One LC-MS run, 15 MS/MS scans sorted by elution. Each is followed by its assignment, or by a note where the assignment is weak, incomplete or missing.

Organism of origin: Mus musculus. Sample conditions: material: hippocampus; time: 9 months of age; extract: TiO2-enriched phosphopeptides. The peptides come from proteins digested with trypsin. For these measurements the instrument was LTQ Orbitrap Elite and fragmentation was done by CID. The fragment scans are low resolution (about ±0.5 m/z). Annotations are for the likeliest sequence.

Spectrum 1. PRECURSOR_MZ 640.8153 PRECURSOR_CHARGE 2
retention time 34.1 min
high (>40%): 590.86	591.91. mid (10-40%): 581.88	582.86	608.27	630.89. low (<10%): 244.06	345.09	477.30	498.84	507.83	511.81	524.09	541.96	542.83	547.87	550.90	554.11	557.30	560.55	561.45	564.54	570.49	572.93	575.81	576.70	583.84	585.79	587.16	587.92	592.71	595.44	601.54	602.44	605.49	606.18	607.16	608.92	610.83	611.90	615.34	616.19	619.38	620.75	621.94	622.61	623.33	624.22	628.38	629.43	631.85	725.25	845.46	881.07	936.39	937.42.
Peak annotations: 547.87 [y10^2] | 345.09 [b4] | 623.33 [y6-H3PO4] | 591.91 [p-H3PO4^2]
First choice: SVASSQPAKPT[+79.9663]K - 60% or S[+79.9663]VASSQPAKPTK - 25%
The peaks do not settle the modification site.
Taxon: Mus musculus; Neutral mass: 1279.616 Da

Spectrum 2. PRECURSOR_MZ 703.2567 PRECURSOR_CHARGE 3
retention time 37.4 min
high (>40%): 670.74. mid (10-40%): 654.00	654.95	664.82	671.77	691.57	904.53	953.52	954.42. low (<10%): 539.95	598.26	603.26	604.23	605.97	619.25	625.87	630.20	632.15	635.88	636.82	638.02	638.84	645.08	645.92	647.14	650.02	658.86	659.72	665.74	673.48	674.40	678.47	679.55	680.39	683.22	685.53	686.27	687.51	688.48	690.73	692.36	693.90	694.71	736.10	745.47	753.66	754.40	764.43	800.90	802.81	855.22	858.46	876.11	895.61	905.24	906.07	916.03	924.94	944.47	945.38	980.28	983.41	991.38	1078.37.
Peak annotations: 953.52 [y18^2] | 904.53 [y18-H3PO4^2] | 670.74 [p-H3PO4^3]
First choice: AMGDEDS[+79.9663]DESGGGSPKPS[+79.9663]PK - 65% or AMGDEDS[+79.9663]DESGGGS[+79.9663]PKPSPK - 25%
The peaks do not settle the modification site.
Taxon: Mus musculus; Neutral mass: 2106.748 Da

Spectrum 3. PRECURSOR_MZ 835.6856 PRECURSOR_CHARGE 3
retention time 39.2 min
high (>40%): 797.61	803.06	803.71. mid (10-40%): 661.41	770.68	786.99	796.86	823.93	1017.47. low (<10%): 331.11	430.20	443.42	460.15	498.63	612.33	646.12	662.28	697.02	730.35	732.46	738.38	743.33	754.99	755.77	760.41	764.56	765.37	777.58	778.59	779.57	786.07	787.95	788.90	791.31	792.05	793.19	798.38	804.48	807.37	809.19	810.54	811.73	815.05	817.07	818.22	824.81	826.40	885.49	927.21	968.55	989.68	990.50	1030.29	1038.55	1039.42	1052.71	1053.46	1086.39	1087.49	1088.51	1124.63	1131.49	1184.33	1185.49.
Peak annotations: 885.49 [y8] | 661.41 [y12^2] | 697.02 [y13^2 +A] | 732.46 [y14^2 +A] | 1038.55 [y20^2] | 1184.33 [b12] | 989.68 [y20-H3PO4^2] | 1086.39 [b12-H3PO4] | 810.54 [b17-H3PO4^2] | 786.99 [b23^3 or y23-H2O^3] | 803.06 [p-H3PO4^3] | 1185.49 [b12+i]
First choice: KEGDGS[+79.9663]ATTDAAPATS[+79.9663]PKAEEPSK - 75% or KEGDGSAT[+79.9663]TDAAPATS[+79.9663]PKAEEPSK - 10%
The peaks do not settle the modification site.
Taxon: Mus musculus; Neutral mass: 2504.035 Da

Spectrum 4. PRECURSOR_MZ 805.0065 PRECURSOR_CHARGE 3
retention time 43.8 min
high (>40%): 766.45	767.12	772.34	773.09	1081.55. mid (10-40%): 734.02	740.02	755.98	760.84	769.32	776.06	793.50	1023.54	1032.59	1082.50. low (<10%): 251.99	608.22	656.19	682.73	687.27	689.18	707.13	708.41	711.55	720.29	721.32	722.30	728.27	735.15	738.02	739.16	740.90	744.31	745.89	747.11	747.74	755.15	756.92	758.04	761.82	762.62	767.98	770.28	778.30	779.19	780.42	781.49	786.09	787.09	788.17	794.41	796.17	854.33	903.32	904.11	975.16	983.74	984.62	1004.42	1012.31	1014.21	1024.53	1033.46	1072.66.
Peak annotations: 769.32 [y16^2] | 1081.55 [y22^2] | 767.12 [y23^3 +H] | 251.99 [b2 +NH] | 608.22 [b6] | 687.27 [b13^2] | 1023.54 [y11-NH3] | 1032.59 [y22-H3PO4^2] | 778.30 [b8-H3PO4] | 721.32 [y15^2 or y22^3] | 760.84 [y16-NH3^2 or y16-H2O^2] | 772.34 [p-H3PO4^3] | 779.19 [b8-H3PO4+i] | 1024.53 [y11-NH3+i]
First choice: NHPGSDTS[+79.9663]PEAEASS[+79.9663]GGGGVALKK - 45% or NHPGSDTS[+79.9663]PEAEAS[+79.9663]SGGGGVALKK - 30% or NHPGSDT[+79.9663]SPEAEASS[+79.9663]GGGGVALKK - 10% or NHPGSDT[+79.9663]SPEAEAS[+79.9663]SGGGGVALKK - 5%
The peaks do not settle the modification site.
Taxon: Mus musculus; Neutral mass: 2411.998 Da

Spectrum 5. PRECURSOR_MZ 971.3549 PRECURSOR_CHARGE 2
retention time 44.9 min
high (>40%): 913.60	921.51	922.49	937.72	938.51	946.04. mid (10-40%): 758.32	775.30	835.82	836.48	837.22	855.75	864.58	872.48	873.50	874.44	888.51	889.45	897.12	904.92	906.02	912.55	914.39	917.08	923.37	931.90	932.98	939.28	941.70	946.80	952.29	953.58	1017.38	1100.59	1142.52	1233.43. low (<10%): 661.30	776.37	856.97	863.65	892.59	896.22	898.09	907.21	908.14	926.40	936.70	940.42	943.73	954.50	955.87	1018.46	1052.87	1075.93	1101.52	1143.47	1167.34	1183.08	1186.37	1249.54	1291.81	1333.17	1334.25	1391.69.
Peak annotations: 661.30 [y6] | 775.30 [y7 +N] | 888.51 [y8 +L] | 1017.38 [y9 +E] | 1233.43 [y11 +SE] | 1167.34 [b10] | 758.32 [y7-NH3] | 922.49 [p-H3PO4^2] | 776.37 [y7+i] | 889.45 [y8+i] | 1018.46 [y9+i]
First choice: S[+79.9663]ASS[+79.9663]DTSEELNSQDSPK - 20% or S[+79.9663]AS[+79.9663]SDTSEELNSQDSPK - 20% or SAS[+79.9663]S[+79.9663]DTSEELNSQDSPK - 10% or S[+79.9663]ASSDT[+79.9663]SEELNSQDSPK - 10% or none of these - 40%
The peaks do not settle the modification site.
Neutral mass: 1940.695 Da

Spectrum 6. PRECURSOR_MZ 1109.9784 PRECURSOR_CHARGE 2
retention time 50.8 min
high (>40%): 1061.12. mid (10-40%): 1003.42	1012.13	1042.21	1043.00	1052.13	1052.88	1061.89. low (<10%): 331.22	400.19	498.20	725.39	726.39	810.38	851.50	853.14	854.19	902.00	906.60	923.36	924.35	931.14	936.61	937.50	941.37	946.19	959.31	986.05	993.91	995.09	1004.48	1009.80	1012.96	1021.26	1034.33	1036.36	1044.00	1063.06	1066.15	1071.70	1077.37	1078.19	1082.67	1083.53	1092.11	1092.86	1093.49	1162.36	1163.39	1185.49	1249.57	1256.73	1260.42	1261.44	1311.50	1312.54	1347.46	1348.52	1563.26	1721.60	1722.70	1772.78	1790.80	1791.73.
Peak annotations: 498.20 [y4] | 810.38 [y7 +PSK] | 1034.33 [y9 +GS[+79.9663]] | 1260.42 [y11 +PE] | 1347.46 [y12 +S] | 902.00 [y17^2] | 995.09 [y19^2 +SV] | 1185.49 [b12] | 1721.60 [b17] | 400.19 [y4-H3PO4] | 1162.36 [y11-H3PO4] | 1249.57 [y12-H3PO4] | 946.19 [y19-H3PO4^2] | 941.37 [b10-H2O] | 1311.50 [b14-H3PO4] | 1790.80 [b18-H3PO4] | 1061.12 [p-H3PO4^2] | 1261.44 [y11+i] | 1312.54 [b14-H3PO4+i] | 1348.52 [y12+i] | 1722.70 [b17+i] | 1791.73 [b18-H3PO4+i]
First choice: TESVTSGPLSPEGS[+79.9663]PSKS[+79.9663]PSK - 85% or none of these - 15%
Error: -0.9 ppm; Backbone bonds with an ion: 7 of 20; Taxon: Mus musculus; Neutral mass: 2217.942 Da

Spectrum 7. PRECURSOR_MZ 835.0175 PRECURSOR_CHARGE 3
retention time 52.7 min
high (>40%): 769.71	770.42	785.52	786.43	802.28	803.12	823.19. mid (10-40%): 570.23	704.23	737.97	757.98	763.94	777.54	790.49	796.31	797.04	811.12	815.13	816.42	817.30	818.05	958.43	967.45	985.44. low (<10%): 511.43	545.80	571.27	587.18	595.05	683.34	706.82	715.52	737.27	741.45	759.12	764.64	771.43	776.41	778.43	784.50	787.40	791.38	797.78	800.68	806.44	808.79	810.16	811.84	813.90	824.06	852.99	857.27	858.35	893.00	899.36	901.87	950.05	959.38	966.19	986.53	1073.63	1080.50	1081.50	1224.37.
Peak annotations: 570.23 [y5] | 683.34 [y6 +L] | 770.42 [y7 +S] | 857.27 [y8 +S] | 1073.63 [y10 +SE] | 797.04 [y22^3] | 967.45 [b18^2] | 511.43 [b10-H3PO4^2] | 595.05 [b11-H3PO4^2] | 858.35 [b16-H2O^2] | 958.43 [b18-H2O^2] | 1080.50 [b21-H3PO4^2] | 815.13 [b15-H2O^2 or b15-NH3^2] | 802.28 [p-H3PO4^3] | 571.27 [y5+i] | 771.43 [y7+i]
First choice: NT[+79.9663]QGGHSRNSS[+79.9663]GSSESSLPNLAR - 10% or NTQGGHSRNS[+79.9663]S[+79.9663]GSSESSLPNLAR - 10% or NTQGGHSRNS[+79.9663]SGS[+79.9663]SESSLPNLAR - 10% or NTQGGHS[+79.9663]RNSS[+79.9663]GSSESSLPNLAR - 10% or none of these - 60%
The peaks do not settle the modification site.
Neutral mass: 2502.031 Da

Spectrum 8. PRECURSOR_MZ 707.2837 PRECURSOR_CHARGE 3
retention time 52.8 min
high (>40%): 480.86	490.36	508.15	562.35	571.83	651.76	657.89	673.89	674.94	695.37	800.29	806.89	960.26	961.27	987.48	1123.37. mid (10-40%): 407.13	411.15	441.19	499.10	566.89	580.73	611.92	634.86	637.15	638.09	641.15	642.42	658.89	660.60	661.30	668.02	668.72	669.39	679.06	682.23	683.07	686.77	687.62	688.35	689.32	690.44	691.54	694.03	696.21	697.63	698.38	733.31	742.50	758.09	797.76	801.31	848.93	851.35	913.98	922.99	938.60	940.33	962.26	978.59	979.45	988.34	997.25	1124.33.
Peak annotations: 407.13 [y3 +MEK] | 508.15 [y4 +T] | 637.15 [y5 +E] | 800.29 [y6 +Y] | 960.26 [y7 +C[+57.0215]] | 480.86 [y7^2] | 1123.37 [y8 +Y] | 562.35 [y8^2] | 641.15 [y10^2 +SA] | 997.25 [b9] | 499.10 [b9^2] | 580.73 [b10^2 +Y] | 660.60 [b11^2 +C[+57.0215]] | 742.50 [b12^2 +Y] | 806.89 [b13^2 +E] | 922.99 [b15^2 +TM] | 987.48 [b16^2 +E] | 611.92 [b11-H3PO4^2] | 733.31 [b12-H2O^2] | 938.60 [b16-H3PO4^2] | 797.76 [y13^2 or b13-H2O^2] | 674.94 [p-H3PO4^3] | 638.09 [y5+i] | 801.31 [y6+i] | 961.27 [y7+i] | 1124.33 [y8+i]
First choice: TTRS[+79.9663]PDTSAYC[+57.0215]YETMEK - 70% or TT[+79.9663]RSPDTSAYC[+57.0215]YETMEK - 10% or TTRSPDT[+79.9663]SAYC[+57.0215]YETMEK - 10% or T[+79.9663]TRSPDTSAYC[+57.0215]YETMEK - 10%
The peaks do not settle the modification site.
Taxon: Mus musculus; Neutral mass: 2118.829 Da

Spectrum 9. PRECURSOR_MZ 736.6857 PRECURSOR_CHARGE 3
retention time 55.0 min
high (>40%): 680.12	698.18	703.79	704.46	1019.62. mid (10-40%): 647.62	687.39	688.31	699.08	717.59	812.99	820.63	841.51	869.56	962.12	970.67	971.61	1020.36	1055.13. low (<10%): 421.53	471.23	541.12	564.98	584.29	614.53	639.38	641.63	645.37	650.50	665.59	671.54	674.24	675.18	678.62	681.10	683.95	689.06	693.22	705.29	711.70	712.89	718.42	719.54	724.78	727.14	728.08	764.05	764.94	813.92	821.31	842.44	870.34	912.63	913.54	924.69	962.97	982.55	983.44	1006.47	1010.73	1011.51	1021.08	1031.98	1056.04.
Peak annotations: 645.37 [y6] | 841.51 [y8 +PV] | 421.53 [y8^2] | 912.63 [y9 +A] | 564.98 [y11^2 +SE] | 614.53 [y12^2 +V] | 812.99 [y15^2 +S[+79.9663]TE] | 869.56 [y16^2 +I] | 962.12 [y18^2 +GQ] | 1019.62 [y19^2 +D] | 680.12 [y19^3] | 1055.13 [y20^2 +A] | 471.23 [b5] | 983.44 [b19^2] | 764.05 [y15-H3PO4^2] | 820.63 [y16-H3PO4^2] | 970.67 [y19-H3PO4^2] | 683.95 [b14-H3PO4^2] | 584.29 [b6 or b11^2] | 704.46 [p-H3PO4^3] | 842.44 [y8+i]
First choice: VADGQIS[+79.9663]TEVSEAPVASDKPK - 65% or VADGQIST[+79.9663]EVSEAPVASDKPK - 20% or VADGQISTEVS[+79.9663]EAPVASDKPK - 10%
The peaks do not settle the modification site.
Neutral mass: 2207.035 Da

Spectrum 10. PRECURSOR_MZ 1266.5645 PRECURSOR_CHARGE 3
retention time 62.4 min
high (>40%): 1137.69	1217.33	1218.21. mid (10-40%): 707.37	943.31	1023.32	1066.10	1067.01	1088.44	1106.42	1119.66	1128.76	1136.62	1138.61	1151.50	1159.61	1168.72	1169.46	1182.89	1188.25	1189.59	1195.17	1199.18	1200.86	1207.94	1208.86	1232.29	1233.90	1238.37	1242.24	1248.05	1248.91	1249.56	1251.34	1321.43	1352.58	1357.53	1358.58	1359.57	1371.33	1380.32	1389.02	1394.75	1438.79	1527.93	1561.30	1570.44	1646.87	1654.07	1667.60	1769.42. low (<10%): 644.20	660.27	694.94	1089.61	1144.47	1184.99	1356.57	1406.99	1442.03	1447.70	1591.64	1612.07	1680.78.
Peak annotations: 1389.02 [y14] | 1066.10 [y22^2] | 1137.69 [b12] | 1119.66 [y11 or b12-H2O] | 1138.61 [b12+i]
First choice: S[+79.9663]ATPATDGSATPATDGSVTPATDGSITPATDGSVTPATDR - 30% or SAT[+79.9663]PATDGSATPATDGSVTPATDGSITPATDGSVTPATDR - 10% or SATPATDGSAT[+79.9663]PATDGSVTPATDGSITPATDGSVTPATDR - 5% or none of these - 55%
The peaks do not settle the modification site.
Neutral mass: 3796.672 Da

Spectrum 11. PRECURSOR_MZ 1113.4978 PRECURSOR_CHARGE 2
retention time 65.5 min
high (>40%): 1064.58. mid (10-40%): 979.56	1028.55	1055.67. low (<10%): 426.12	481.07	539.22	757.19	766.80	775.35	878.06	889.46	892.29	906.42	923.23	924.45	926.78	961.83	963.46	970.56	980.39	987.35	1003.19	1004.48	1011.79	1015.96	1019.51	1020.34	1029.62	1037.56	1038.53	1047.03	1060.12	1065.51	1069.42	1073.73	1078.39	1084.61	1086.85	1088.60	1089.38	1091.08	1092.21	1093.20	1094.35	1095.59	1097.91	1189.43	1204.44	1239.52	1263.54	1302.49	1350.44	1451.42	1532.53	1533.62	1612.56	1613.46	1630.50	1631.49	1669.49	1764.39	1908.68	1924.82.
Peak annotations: 987.35 [y8] | 1189.43 [y10 +SD] | 1028.55 [y19^2] | 1037.56 [b11] | 1239.52 [b13 +SD] | 889.46 [y8-H3PO4] | 1004.48 [y9-H3PO4] | 1204.44 [y11-H3PO4] | 979.56 [y19-H3PO4^2] | 1019.51 [b11-H2O] | 1924.82 [b19-H3PO4] | 1064.58 [p-H3PO4^2] | 1020.34 [b11-H2O+i] | 1038.53 [b11+i]
First choice: AVPNVDAGSIISDTERS[+79.9663]DDGK - 80% or AVPNVDAGSIISDT[+79.9663]ERSDDGK - 15%
The peaks do not settle the modification site.
Taxon: Mus musculus; Neutral mass: 2224.981 Da

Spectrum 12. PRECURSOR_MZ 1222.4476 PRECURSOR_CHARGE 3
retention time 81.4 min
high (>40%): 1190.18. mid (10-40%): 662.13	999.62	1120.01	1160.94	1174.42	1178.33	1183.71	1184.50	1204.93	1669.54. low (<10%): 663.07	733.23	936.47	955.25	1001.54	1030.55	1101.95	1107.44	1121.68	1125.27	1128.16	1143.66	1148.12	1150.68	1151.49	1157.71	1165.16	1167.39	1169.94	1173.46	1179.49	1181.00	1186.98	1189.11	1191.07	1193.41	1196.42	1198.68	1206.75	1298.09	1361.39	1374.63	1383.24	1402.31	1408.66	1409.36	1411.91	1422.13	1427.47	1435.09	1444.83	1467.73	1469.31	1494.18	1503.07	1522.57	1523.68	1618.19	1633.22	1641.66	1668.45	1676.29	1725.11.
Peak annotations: 662.13 [y6] | 733.23 [y7 +A] | 1193.41 [y11] | 999.62 [y17^2] | 1668.45 [b14] | 1186.98 [y20-H2O^2] | 1427.47 [y25-H3PO4^2] | 1128.16 [b10-H2O] | 1190.18 [p-H3PO4^3] | 663.07 [y6+i] | 1669.54 [b14+i]
First choice: RDDNVNTSEDEDMFPIEMS[+79.9663]S[+79.9663]DEDTAPMDGSR - 20% or RDDNVNTSEDEDMFPIEMS[+79.9663]SDEDT[+79.9663]APMDGSR - 10% or RDDNVNTSEDEDMFPIEMSS[+79.9663]DEDT[+79.9663]APMDGSR - 10% or none of these - 60%
The peaks do not settle the modification site.
Neutral mass: 3664.321 Da

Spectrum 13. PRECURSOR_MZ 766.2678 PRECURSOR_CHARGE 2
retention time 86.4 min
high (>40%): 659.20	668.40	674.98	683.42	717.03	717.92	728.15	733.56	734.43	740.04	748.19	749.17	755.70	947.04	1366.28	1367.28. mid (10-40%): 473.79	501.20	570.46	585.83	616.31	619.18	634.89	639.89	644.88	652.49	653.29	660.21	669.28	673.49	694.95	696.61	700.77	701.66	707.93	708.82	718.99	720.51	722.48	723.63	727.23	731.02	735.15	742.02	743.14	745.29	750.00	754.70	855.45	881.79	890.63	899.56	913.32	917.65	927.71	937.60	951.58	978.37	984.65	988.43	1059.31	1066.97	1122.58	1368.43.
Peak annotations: 1059.31 [y8] | 659.20 [b6] | 1366.28 [b11] | 728.15 [b7-H3PO4] | 717.03 [p-H3PO4^2] | 660.21 [b6+i] | 1367.28 [b11+i]
First choice: VM[+15.9949]LLADS[+79.9663]S[+79.9663]EDEF - 90%
Error: -1.8 ppm; Backbone bonds with an ion: 3 of 11; Taxon: Mus musculus; Neutral mass: 1530.521 Da

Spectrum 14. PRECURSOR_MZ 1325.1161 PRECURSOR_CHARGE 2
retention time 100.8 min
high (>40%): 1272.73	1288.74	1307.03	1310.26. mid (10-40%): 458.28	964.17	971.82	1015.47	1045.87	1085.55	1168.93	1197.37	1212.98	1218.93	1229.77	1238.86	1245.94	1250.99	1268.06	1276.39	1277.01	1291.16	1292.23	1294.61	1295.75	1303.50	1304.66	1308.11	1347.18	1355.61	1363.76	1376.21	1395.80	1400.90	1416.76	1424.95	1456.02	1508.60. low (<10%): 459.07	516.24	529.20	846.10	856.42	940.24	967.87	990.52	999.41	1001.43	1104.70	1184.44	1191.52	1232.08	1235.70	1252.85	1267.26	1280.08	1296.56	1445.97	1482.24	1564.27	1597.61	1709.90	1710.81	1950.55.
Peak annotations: 458.28 [y4] | 529.20 [y5 +A] | 856.42 [y8 +EVV] | 1294.61 [y12] | 1395.80 [y13 +T] | 1508.60 [y14 +L] | 1709.90 [y16 +NS] | 1245.94 [y22^2] | 940.24 [b8] | 1355.61 [b12] | 1197.37 [y22-H3PO4^2 or y11] | 1276.39 [p-H3PO4^2] | 1295.75 [y12+i] | 1710.81 [y16+i]
First choice: TGLC[+57.0215]S[+79.9663]PEDNSLTPLLDEVVAPEGR - 75% or T[+79.9663]GLC[+57.0215]SPEDNSLTPLLDEVVAPEGR - 10% or none of these - 15%
The peaks do not settle the modification site.
Taxon: Mus musculus; Neutral mass: 2648.218 Da

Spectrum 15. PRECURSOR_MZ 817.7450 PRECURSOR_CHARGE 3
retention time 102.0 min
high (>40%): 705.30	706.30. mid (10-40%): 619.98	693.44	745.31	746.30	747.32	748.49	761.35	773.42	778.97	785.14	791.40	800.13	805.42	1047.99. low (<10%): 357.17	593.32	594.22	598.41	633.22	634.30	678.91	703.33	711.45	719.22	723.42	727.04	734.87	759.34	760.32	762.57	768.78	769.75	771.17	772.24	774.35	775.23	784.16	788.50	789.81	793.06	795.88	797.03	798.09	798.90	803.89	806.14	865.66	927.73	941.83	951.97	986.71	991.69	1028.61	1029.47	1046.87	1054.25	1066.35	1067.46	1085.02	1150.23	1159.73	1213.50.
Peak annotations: 357.17 [y3 +PIK] | 598.41 [y6 +GAI] | 711.45 [y7 +I] | 1028.61 [y10 +SDD] | 619.98 [y12^2 +PI] | 1066.35 [b9] | 1213.50 [b10 +F] | 991.69 [b18^2] | 747.32 [b13-H2O^2] | 693.44 [y13^2 or y7-H2O] | 1047.99 [b19^2 or b20-H3PO4^2] | 785.14 [p-H3PO4^3] | 1029.47 [y10+i] | 1067.46 [b9+i]
First choice: VIST[+79.9663]PPT[+79.9663]PIFPISDDIGAIPIK - 45% or VIS[+79.9663]TPPT[+79.9663]PIFPISDDIGAIPIK - 25% or VIS[+79.9663]T[+79.9663]PPTPIFPISDDIGAIPIK - 20%
The peaks do not settle the modification site.
Taxon: Mus musculus; Neutral mass: 2450.213 Da